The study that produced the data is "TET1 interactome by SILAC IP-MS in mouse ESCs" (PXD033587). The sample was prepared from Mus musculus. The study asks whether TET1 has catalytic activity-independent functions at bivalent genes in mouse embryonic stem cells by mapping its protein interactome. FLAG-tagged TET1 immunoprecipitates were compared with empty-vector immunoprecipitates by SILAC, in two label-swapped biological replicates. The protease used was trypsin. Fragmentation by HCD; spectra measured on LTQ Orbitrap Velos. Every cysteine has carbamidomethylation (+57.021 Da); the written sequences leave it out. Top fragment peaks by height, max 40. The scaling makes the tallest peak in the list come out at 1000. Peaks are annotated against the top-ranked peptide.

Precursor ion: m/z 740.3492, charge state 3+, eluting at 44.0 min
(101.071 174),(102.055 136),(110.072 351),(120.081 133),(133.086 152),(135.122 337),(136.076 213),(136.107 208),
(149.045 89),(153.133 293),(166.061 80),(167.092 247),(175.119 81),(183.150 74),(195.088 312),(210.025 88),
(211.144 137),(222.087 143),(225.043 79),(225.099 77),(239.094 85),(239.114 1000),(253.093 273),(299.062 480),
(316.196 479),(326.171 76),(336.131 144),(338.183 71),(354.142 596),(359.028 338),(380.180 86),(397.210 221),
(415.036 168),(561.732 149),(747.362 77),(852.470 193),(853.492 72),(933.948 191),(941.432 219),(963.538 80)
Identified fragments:
153.133 y1 +K(+6)
316.196 y2 +Y
747.362 y6
941.432 y8 +GH
239.114 b2 +TH
354.142 b3 +D
135.122 y1-H2O
136.107 y1-NH3
336.131 b3-H2O
167.092 int(GH-CO)
183.150 int(PL-CO)
195.088 int(GH)
211.144 int(PL)
225.099 int(HS)
253.093 int(HD)
326.171 int(DPL)
397.210 int(DPLA)
101.071 imm(Q)
110.072 imm(H)
136.076 imm(Y)
Top candidate: THDPLADVSNDLGHSTQDYK(+6)
Est. probability: 90%
Modifications: a heavy SILAC label on K20; Chemical formula: C87[13C]6H141N27O36; Calculated mass: 2218.0234 Da; Error: +1.1 ppm; Intensity explained: 66%; Precursor neutral mass: 2218.026 Da; Order not fixed by the main ion series: T1-H2, P4-L12, G13-H14, S15-D18